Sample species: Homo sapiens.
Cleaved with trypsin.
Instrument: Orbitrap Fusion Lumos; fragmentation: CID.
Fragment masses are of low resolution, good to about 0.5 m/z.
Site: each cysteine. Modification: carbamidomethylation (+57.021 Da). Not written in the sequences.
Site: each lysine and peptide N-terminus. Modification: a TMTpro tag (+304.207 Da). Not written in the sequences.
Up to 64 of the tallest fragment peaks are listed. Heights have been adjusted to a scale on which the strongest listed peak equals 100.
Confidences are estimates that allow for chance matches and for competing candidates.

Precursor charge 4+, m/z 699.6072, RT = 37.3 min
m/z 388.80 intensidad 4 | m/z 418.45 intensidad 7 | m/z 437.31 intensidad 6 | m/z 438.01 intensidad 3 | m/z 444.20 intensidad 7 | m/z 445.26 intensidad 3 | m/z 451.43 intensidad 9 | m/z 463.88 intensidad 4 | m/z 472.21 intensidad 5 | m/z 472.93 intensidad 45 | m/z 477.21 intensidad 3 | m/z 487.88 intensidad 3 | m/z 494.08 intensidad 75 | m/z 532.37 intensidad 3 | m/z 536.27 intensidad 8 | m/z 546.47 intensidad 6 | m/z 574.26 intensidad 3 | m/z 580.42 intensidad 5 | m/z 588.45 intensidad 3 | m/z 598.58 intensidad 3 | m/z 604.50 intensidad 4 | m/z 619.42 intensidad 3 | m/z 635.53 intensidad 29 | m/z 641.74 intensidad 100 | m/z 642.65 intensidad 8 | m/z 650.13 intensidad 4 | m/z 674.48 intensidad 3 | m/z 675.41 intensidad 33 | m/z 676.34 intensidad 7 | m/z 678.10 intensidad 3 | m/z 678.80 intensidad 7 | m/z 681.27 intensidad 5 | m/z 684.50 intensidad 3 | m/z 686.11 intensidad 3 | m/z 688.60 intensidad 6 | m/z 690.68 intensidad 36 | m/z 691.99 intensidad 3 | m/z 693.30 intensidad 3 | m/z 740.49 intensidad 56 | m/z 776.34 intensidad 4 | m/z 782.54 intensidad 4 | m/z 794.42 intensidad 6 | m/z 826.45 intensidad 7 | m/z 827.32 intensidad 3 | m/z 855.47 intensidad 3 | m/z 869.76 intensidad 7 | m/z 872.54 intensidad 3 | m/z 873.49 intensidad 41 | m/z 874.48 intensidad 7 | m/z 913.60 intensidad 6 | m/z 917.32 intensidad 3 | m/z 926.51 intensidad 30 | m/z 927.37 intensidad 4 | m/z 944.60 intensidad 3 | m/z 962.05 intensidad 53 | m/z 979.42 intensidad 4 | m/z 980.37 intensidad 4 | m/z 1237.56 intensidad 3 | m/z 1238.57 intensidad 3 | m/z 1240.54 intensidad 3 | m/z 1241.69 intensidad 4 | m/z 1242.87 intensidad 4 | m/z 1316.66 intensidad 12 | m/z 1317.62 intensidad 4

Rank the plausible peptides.
LQEPTPSSGDPGEHDPASTHK (99%)

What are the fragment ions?
ion	m/z
b1	418.45
y1	451.43
y6(2+)	472.93
y11(3+)	494.08
b2	546.47
y2	588.45
y16(3+)	641.74
b3	675.41
b3+i	676.34
y10(2+)	691.99
y11(2+)	740.49
y13(2+)	826.45
b5	873.49
b5+i	874.48
y15(2+)	913.60
b15(2+) or y6-H2O	926.51
y6	944.60
y16(2+)	962.05
b10	1316.66
b10+i	1317.62